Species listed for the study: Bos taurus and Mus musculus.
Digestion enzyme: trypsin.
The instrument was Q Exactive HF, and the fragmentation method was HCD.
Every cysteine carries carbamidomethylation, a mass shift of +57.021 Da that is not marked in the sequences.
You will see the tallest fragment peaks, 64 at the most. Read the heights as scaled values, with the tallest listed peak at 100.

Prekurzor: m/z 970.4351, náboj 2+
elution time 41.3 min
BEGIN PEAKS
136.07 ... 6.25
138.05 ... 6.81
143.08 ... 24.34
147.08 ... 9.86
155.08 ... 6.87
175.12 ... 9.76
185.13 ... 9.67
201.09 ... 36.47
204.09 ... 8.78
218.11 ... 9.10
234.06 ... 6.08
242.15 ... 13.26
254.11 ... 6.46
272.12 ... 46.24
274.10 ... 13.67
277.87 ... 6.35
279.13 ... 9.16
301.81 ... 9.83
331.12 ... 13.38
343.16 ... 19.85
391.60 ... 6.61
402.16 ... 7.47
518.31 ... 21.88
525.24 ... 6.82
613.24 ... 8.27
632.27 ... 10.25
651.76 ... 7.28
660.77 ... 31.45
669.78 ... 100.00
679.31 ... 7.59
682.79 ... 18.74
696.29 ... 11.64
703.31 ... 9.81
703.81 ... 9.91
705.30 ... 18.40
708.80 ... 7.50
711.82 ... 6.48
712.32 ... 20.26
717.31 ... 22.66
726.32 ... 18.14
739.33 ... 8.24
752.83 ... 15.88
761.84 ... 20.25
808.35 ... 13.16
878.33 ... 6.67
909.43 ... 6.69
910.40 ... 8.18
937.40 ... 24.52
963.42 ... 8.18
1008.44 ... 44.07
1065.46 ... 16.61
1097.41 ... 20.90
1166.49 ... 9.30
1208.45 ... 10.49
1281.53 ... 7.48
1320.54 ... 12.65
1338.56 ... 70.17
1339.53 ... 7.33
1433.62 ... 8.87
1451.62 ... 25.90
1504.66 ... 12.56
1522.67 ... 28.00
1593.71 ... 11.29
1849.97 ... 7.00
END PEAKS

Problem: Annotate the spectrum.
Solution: 147.08 y(2) +AG, 218.11 y(3) +A, 242.15 b(2) +LQ, 679.31 b(6), 808.35 b(7) +E, 937.40 b(8) +E, 1008.44 b(9) +A, 1065.46 b(10) +G, 1166.49 b(11) +T, 1338.56 b(13) +GD, 669.78 b(13)^2, 1451.62 b(14) +L, 726.32 b(14)^2, 1522.67 b(15) +A, 761.84 b(15)^2, 1593.71 b(16) +A, 1320.54 b(13)-H2O, 660.77 b(13)-H2O^2, 1433.62 b(14)-H2O, 717.31 b(14)-H2O^2, 1504.66 b(15)-H2O, 752.83 b(15)-H2O^2, 143.08 int. AA, 185.13 int. LA, 201.09 int. EA, 254.11 int. AAE-H2O, 272.12 int. AAE, 274.10 int. TGD, 331.12 int. GTGD, 343.16 int. AAEA

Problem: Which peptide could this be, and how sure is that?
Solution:
- LQNGEHEEAGTGDLAAEAAG [99%]

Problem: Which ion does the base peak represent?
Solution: The ion b(13)^2 gives the peak at m/z 669.78; it corresponds to the first 13 residues (LQNGEHEEAGTGD), charge 2+.

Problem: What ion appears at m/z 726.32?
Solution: m/z 726.32 is b(14)^2: the first 14 residues (LQNGEHEEAGTGDL), charge 2+.

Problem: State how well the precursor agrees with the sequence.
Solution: The theoretical m/z is 970.4350, which gives an error of +0.1 ppm.